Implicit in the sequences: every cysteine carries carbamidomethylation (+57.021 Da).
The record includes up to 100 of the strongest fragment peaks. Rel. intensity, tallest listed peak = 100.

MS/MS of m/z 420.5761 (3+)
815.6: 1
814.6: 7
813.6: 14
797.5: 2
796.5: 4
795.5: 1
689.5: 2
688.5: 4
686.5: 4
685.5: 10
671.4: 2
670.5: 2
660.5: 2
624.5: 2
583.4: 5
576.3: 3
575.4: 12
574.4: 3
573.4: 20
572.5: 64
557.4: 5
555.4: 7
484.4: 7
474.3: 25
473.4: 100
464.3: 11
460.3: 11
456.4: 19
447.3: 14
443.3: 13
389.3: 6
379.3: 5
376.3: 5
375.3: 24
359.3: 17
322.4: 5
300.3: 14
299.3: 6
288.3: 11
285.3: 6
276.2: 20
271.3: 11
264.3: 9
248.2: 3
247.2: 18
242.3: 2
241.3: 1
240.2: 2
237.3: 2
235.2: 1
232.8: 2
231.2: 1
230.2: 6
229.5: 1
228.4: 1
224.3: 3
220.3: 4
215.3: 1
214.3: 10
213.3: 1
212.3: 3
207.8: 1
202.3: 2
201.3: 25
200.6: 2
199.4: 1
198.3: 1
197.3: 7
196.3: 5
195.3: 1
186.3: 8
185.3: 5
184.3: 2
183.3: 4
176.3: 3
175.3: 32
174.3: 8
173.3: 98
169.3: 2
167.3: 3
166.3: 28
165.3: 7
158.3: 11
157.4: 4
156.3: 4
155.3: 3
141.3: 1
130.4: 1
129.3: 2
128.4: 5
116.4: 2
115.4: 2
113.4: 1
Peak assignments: 175.3 = y(1) | 288.3 = y(2) | 359.3 = y(3) | 473.4 = y(4) | 572.5 = y(5) | 685.5 = y(6) | 813.6 = y(7) | 201.3 = b(2) | 300.3 = b(3) | 447.3 = b(4) | 575.4 = b(5) | 688.5 = b(6) | 271.3 = y(2)-NH3 | 456.4 = y(4)-NH3 | 557.4 = b(5)-H2O | 173.3 = a(2) | 474.3 = y(4) M+1 | 573.4 = y(5) M+1 | 576.3 = b(5) M+1 | 686.5 = y(6) M+1 | 689.5 = b(6) M+1 | 814.6 = y(7) M+1
Ranked matches:
1. SIVM(+15.99)QIVNALR, probability 99%
Modified residues: oxidation on M4 | Elemental formula: C54H98N16O16S | Error: -0.2 ppm | From protein: Serine/threonine-protein kinase tousled-like 1 (TLK1, Q9UKI8) | Residues: 563-573 | Taxon: Homo sapiens | Stretches of unproven order: S1-I2

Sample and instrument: The sample originates from Homo sapiens. Sample conditions: strain: HEK293T; material: cells; treatment: tandem affinity purification with SFB-TLK1 bait; extract: streptavidin and S-protein affinity purified complexes. The proteins underwent trypsin digestion. Spectra were acquired on Orbitrap Fusion Lumos. Expect fragment mass errors of up to 0.5 m/z.